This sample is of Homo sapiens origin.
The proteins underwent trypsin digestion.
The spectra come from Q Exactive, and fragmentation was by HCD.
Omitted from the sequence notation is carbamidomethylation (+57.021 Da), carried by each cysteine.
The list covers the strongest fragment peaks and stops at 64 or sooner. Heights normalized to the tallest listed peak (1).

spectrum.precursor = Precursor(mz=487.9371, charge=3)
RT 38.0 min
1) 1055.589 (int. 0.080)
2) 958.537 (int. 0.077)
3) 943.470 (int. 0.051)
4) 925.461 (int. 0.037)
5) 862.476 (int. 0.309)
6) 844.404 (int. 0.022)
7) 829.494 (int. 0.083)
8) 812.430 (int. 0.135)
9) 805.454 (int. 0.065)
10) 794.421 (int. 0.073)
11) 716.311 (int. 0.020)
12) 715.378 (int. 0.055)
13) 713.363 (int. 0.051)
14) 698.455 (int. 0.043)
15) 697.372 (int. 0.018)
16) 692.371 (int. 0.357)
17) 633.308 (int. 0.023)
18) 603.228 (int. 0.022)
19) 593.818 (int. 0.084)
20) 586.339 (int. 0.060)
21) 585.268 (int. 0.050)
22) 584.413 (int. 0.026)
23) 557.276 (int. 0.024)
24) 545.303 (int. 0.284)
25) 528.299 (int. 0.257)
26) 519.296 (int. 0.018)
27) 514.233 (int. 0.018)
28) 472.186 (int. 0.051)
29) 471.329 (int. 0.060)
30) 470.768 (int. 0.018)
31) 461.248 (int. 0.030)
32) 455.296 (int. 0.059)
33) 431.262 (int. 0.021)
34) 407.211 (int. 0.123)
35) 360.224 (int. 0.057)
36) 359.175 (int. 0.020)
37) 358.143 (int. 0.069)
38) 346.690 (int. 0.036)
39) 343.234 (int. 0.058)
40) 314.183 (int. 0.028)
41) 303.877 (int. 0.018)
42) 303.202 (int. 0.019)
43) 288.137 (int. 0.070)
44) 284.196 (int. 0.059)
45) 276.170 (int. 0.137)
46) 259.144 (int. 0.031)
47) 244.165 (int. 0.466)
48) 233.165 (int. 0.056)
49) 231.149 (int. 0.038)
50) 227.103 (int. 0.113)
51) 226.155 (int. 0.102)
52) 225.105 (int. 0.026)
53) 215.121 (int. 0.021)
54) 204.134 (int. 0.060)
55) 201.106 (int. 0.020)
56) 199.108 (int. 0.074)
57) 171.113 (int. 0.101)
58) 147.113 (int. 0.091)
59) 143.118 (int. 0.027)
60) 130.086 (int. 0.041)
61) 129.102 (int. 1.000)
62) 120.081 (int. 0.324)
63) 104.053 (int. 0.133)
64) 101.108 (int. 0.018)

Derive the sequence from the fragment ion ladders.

Charge 3+ and m/z 487.9371 put the neutral mass of the precursor at 1460.789 Da.

y-ion ladder, read starting at the C-terminus, from H2O plus a proton (19.018):
y1 147.113: +128.095 = K
y2 244.165: +97.052 = P
y3 343.234: +99.069 = V
y4 471.329: +128.095 = K
y5 584.413: +113.084 = L/I
y6 698.455: +114.042 = N
y7 829.494: +131.039 = M
y8 958.537: +129.043 = E
y9 1055.589: +97.052 = P
Last y ion to MH+: 406.21 = residues not identified by this step

Take a proton (1.007) as the start and read the b series from the N-terminus:
b2 276.170: +275.163 = a gap that fits F + K (order open)
b3 407.211: +131.041 = M
b5 633.308: +226.097 = a gap that fits E + P (order open)

These steps get as far as [275.163]MPEMNLKVPK, leaving the gaps open. Leu and Ile weigh the same, so both are written L.

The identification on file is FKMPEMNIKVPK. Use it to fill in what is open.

FK weighs 275.163, for the gap of 275.163.
The whole peptide comes to 1460.788 Da, against 1460.789 measured.

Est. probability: 99%
Ions assigned:
| m/z | ion |
|---|---|
| 147.11 | y1 +K |
| 244.17 | y2 +P |
| 343.23 | y3 +V |
| 471.33 | y4 +K |
| 584.41 | y5 +I |
| 698.46 | y6 +N |
| 829.49 | y7 +M |
| 958.54 | y8 +E |
| 1055.59 | y9 +P |
| 528.30 | y9^2 |
| 593.82 | y10^2 +M |
| 276.17 | b2 +FK |
| 407.21 | b3 +M |
| 633.31 | b5 +PE |
| 129.10 | y1-H2O |
| 130.09 | y1-NH3 |
| 226.16 | y2-H2O |
| 284.20 | y5-NH3^2 |
| 470.77 | y8-H2O^2 |
| 519.30 | y9-H2O^2 |
| 259.14 | b2-NH3 |
| 358.14 | int MPE |
| 359.18 | int MNI |
| 455.30 | int NIKV |
| 472.19 | int PEMN |
| 585.27 | int PEMNI |
| 713.36 | int PEMNIK |
| 101.11 | imm K |
| 104.05 | imm M |
| 120.08 | imm F |